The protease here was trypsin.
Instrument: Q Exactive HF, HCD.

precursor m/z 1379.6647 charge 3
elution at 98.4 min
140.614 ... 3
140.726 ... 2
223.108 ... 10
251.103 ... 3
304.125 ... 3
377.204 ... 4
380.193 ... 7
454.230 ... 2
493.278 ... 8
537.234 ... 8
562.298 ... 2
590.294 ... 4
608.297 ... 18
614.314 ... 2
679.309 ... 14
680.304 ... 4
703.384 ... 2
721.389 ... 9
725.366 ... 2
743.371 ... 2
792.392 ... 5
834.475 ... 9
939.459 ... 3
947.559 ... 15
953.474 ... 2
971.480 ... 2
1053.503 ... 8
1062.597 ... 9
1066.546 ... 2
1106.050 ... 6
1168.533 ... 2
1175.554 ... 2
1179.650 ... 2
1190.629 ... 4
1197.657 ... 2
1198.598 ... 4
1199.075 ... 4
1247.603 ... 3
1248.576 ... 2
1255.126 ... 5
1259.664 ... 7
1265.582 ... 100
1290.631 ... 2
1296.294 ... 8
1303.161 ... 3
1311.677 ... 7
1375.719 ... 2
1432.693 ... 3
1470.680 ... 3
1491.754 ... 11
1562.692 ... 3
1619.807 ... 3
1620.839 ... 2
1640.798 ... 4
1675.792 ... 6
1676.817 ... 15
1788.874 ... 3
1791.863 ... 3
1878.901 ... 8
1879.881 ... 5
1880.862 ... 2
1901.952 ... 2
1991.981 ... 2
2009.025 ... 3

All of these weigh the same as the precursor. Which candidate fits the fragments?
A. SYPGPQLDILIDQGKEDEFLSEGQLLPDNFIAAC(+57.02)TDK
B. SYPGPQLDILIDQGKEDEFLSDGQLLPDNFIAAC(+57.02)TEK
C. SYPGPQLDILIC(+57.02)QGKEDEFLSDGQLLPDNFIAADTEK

SYPGPQLDILIDQGKEDEFLSDGQLLPDNFIAAC(+57.02)TEK, labeled B. For the b and y ions, the match counts are 8 for A, 19 for B and 6 for C.

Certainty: 90%
Ions assigned:
a2: 223.108
b2: 251.103
y3: 377.204
int. PGPQ: 380.193
int. PQLD: 454.230
int. PGPQL: 493.278
y4: 537.234
y6: 679.309
b7-H2O: 725.366
b7: 743.371
y7: 792.392
y8: 939.459
b9-H2O: 953.474
b9: 971.480
y9: 1053.503
b10-H2O: 1066.546
y10: 1168.533
b11-H2O: 1179.650
b11: 1197.657
y11: 1265.582
y26++: 1470.680
y13: 1491.754
y14: 1619.807
y15: 1676.817
y16: 1791.863
y17: 1878.901
y18: 1991.981